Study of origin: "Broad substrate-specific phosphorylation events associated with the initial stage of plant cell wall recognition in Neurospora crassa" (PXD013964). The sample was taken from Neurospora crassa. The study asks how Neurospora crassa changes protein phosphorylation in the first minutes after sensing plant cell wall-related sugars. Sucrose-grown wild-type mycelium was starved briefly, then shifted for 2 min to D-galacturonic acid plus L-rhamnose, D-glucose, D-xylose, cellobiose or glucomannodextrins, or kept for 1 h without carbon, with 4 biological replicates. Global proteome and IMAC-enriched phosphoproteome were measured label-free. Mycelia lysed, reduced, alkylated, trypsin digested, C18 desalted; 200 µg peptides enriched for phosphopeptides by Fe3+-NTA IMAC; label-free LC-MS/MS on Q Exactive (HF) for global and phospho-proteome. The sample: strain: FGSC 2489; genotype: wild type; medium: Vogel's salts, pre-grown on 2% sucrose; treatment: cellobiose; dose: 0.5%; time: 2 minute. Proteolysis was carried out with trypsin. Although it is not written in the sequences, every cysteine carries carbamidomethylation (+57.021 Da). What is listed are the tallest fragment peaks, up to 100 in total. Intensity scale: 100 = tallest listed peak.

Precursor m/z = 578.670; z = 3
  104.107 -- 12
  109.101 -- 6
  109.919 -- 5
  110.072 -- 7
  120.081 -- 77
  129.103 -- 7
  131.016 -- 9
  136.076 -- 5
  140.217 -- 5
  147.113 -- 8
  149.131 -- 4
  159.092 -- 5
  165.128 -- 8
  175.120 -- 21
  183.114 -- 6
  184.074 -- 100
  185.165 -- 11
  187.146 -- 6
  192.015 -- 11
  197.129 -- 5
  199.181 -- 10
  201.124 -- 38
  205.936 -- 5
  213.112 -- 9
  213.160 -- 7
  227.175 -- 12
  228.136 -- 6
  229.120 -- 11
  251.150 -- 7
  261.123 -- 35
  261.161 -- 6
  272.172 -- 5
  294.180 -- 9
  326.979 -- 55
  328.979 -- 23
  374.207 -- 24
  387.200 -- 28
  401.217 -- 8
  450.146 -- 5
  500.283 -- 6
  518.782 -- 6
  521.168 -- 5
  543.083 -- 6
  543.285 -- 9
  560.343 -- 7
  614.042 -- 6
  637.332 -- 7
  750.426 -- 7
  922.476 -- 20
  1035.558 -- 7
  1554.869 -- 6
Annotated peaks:
y1+ +R	175.120
y3+ +PD	387.200
y4+ +I	500.283
y6+ +LH	750.426
y8+ +GD	922.476
y9+ +I	1035.558
b2+ +(ac)-AF	261.123
b3+ +L	374.207
imm(H)	110.072
imm(F)	120.081
Likeliest peptide: (ac)-AFLILVIGDLHIPDR, 99%
Matched intensity: 33%; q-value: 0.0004; Species: Neurospora crassa; Precursor neutral mass: 1732.988 Da